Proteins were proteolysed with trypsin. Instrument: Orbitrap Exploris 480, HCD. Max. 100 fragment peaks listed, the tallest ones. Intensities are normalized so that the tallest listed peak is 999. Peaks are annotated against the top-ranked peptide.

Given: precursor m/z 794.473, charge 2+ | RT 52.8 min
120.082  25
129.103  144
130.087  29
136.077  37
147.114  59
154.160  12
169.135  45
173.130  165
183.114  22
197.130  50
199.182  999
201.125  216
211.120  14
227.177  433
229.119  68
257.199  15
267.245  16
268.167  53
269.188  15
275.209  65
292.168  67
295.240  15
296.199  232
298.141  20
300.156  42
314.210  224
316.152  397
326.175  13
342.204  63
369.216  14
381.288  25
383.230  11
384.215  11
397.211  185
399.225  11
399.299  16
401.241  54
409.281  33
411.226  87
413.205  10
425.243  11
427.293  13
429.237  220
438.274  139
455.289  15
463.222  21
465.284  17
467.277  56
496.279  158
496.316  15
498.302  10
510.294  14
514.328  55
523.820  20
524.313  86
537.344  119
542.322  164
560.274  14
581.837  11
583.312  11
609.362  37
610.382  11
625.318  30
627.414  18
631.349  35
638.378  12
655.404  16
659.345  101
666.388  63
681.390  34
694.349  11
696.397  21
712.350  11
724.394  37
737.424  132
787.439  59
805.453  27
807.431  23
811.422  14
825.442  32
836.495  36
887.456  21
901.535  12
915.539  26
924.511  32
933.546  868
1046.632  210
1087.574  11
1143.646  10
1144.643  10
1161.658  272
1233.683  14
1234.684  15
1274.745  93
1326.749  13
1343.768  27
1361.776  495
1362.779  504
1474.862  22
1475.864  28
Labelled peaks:
y1+	147.11
y2+	275.21
y3+	438.27
y4+	537.34
y5+	666.39
y6+	737.42
y7+	836.50
y8+	933.55
y8++	467.28
y9+	1046.63
y9++	523.82
y10+	1161.66
y11+	1274.75
y12+	1361.78
y12++	681.39
y13+	1474.86
b2+	227.18
b3+	314.21
b4+	427.29
b5+	542.32
b6+	655.40
y1-H2O+	129.10
y1-NH3+	130.09
y2-H2O+	257.20
y8-H2O+	915.54
y10-H2O+	1143.65
y10-NH3+	1144.64
y12-H2O+	1343.77
b3-H2O+	296.20
b4-H2O+	409.28
b5-H2O+	524.31
a2+	199.18
a4+	399.30
a5+	514.33
a6+	627.41
int. PV-CO	169.14
int. IS-CO	173.13
int. IS-H2O	183.11
int. PV	197.13
int. IS	201.13
int. LD	229.12
int. PVA	268.17
int. YK	292.17
int. SLD-H2O	298.14
int. VAE	300.16
int. SLD	316.15
int. DLP	326.18
int. LDL	342.20
int. PVAE	397.21
int. VAEV	399.23
int. DLPV	425.24
int. ISLD	429.24
int. AEVY	463.22
int. PVAEV	496.28
int. PVAEVY	659.35
imm. Y	136.08
y12+ isotope	1362.78
y13+ isotope	1475.86
Possible sequences:
* IISLDLPVAEVYKK, probability 99%
Elemental formula: C75H126N16O21; Calculated monoisotopic mass: 1586.9283 Da; Share of listed intensity explained: 90%; Bond coverage: 13 of 13; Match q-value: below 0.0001; Observed mass: 1586.931 Da; Stretches of unproven order: none